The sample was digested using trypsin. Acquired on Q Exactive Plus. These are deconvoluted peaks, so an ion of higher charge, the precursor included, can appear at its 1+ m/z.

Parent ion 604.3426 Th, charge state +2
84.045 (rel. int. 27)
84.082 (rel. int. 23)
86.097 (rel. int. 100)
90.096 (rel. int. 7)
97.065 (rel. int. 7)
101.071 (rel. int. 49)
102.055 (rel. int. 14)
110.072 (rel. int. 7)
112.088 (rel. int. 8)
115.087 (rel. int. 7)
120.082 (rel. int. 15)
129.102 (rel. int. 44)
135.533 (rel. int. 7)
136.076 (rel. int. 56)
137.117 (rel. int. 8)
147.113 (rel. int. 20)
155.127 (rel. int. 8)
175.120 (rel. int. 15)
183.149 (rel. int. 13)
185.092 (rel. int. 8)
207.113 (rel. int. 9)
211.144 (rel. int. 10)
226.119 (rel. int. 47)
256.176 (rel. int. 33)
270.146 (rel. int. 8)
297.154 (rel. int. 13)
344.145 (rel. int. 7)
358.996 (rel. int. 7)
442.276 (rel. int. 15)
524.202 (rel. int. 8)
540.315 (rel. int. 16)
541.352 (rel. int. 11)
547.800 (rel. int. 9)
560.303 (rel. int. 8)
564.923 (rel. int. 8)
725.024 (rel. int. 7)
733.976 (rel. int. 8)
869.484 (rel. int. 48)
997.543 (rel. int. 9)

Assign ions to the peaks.
- y1 +K(+8), 155.127
- y2 +T, 256.176
- y4 +SV, 442.276
- y8, 869.484
- y9 +Q, 997.543
- y10++ +P, 547.800
- b2 +LP, 211.144
- y1-H2O, 137.117
- a2, 183.149
- int PQA, 297.154
- Imm-E-H2O, 84.045
- Imm-L/I, 86.097
- Imm-Q, 101.071
- Imm-E, 102.055

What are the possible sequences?
  LPQAQEVSVTK(+8)	confident

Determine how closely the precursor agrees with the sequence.
Calculated m/z: 604.3423; error: +0.6 ppm.

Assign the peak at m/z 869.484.
The annotation at m/z 869.484 is y8, which stands for the last 8 residues (AQEVSVTK), charge 1+.

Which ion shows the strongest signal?
You are looking at Imm-L/I at m/z 86.097, which corresponds to the immonium ion of leucine or isoleucine.